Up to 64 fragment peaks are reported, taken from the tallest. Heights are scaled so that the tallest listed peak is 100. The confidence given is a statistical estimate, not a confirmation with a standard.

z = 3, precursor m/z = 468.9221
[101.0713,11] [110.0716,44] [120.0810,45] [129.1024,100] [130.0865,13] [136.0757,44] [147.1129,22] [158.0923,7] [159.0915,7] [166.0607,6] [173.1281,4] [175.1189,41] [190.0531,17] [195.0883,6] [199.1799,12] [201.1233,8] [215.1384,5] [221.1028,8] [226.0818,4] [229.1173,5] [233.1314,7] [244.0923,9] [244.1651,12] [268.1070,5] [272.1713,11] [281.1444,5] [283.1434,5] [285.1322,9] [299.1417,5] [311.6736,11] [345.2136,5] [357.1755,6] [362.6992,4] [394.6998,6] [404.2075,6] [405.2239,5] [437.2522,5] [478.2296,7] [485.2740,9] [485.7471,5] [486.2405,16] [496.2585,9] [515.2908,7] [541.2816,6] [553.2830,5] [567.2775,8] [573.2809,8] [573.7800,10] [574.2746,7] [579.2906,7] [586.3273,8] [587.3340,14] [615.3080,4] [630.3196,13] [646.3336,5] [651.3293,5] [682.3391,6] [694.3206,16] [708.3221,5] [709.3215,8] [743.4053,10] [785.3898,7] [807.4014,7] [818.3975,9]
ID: LKQDILDEM[Oxidation]RK - 0.99
Modifications: oxidation on M9 | Chemical formula: C59H105N17O20S | Bonds covered: 6 of 10 | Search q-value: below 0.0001 | Precursor neutral mass: 1403.744 Da | Residues the ladder does not order: K2-D4, E8-R10
Ions assigned: [(101.0713, "Q immonium"), (129.1024, "y1-H2O"), (130.0865, "y1-NH3"), (147.1129, "y1"), (281.1444, "y4-H2O^2"), (404.2075, "y6^2"), (405.2239, "b7-NH3^2"), (485.2740, "b4"), (515.2908, "y4-CH4SO"), (573.2809, "y9-H2O^2"), (573.7800, "y9-NH3^2"), (579.2906, "y4"), (630.3196, "y5-CH4SO"), (646.3336, "y10^2"), (694.3206, "y5"), (743.4053, "y6-CH4SO"), (807.4014, "y6")]

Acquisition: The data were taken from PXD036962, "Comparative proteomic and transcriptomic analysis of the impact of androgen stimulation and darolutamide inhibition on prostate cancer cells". The sample analysed here came from Homo sapiens. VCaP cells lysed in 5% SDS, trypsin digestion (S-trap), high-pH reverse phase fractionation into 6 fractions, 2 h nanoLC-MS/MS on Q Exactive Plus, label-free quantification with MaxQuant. Sample details: strain: VCaP; material: prostate cancer cell line. Proteolytic enzyme: trypsin. Acquired on Q Exactive Plus with HCD.